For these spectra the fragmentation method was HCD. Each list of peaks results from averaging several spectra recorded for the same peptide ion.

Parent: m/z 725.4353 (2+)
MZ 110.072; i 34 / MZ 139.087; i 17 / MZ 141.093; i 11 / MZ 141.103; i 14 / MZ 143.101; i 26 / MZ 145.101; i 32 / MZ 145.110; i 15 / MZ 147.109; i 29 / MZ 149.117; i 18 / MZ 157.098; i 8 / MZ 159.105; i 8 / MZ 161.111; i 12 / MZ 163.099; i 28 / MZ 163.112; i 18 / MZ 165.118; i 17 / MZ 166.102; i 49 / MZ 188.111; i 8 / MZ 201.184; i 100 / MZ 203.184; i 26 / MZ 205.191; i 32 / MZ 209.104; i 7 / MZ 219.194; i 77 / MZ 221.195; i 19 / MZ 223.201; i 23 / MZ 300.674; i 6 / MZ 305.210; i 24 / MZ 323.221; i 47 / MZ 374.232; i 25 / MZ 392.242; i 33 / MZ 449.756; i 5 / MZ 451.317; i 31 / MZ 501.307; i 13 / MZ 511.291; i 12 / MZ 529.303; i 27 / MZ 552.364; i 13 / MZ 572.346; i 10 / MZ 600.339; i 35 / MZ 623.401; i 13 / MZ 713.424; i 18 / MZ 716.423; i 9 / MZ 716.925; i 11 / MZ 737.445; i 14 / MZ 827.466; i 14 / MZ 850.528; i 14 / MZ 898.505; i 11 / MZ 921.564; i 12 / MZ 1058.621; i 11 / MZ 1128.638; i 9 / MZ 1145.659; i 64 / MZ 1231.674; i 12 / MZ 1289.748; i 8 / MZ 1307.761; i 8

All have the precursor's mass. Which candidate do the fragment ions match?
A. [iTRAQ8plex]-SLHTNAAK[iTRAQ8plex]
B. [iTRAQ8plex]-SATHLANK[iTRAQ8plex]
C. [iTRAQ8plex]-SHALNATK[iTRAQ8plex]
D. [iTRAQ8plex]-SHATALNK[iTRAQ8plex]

Pick C, [iTRAQ8plex]-SHALNATK[iTRAQ8plex].

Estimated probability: 0.99
Marked peaks: y1 = 451.317 | y2 = 552.364 | y3 = 623.401 | y4 = 737.445 | y5 = 850.528 | y6 = 921.564 | y7 = 1058.621 | b1 = 392.242 | b2 = 529.303 | b3 = 600.339 | b4 = 713.424 | b5 = 827.466 | b6 = 898.505 | b6^2+ = 449.756 | b2-18 = 511.291 | a2 = 501.307 | a3 = 572.346 | prec-18^2+ = 716.423 | prec-17^2+ = 716.925 | Imm-H = 110.072 | intact tag = 305.210